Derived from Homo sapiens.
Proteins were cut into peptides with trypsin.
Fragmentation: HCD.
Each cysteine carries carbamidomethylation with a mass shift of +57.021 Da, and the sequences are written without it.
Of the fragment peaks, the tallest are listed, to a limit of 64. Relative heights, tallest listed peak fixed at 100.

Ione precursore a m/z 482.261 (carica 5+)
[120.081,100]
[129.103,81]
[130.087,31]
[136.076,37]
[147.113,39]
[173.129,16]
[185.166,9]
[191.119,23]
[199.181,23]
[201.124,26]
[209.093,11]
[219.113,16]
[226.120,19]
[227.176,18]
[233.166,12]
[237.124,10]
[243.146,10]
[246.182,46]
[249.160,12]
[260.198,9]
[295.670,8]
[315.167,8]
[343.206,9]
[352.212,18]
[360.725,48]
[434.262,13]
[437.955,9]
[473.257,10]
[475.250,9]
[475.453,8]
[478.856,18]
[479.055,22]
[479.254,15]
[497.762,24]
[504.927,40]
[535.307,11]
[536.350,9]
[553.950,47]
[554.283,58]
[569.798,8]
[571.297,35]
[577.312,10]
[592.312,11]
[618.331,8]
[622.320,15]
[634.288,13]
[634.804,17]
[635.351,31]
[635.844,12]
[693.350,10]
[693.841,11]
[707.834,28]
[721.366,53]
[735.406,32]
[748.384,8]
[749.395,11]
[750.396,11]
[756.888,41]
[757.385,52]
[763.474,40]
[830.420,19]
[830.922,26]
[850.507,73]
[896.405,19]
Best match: NKKTYIFAGDKFWRYNEVK
Confidence: almost certain
Modifications: none
Intensity explained: 59%
Bond coverage: 10 of 18
From protein: 72 kDa type IV collagenase (MMP2, P08253)
Taxon: Homo sapiens
Neutral mass: 2406.269 Da
Order not fixed by the main ion series: N1-K2, K3-Y5, G9-D10, W13-E17
Peak annotations:
ion	m/z
immonium F	120.081
y1-H2O	129.103
y1-NH3	130.087
immonium Y	136.076
y1	147.113
FA-CO internal	191.119
FA internal	219.113
b2-NH3	226.120
b2	243.146
y2	246.182
parent-NH3^5	478.856
parent-NH3^5 iso1	479.055
parent-NH3^5 iso2	479.254
y7^2	497.762
y12^3	504.927
y13^3	553.950
y13^3 iso1	554.283
b10^2	569.798
y8^2	571.297
b5-NH3	618.331
b5	635.351
y11^2	721.366
y12^2	756.888
y12^2 iso1	757.385
y13^2	830.420
y13^2 iso1	830.922
Apparently also in the isolation window: ISNIYLIK, 2+, precursor 482.30. Ions: b2 201.124, y2 260.198, b3 315.167, y4 536.350, y6 763.474, y7 850.507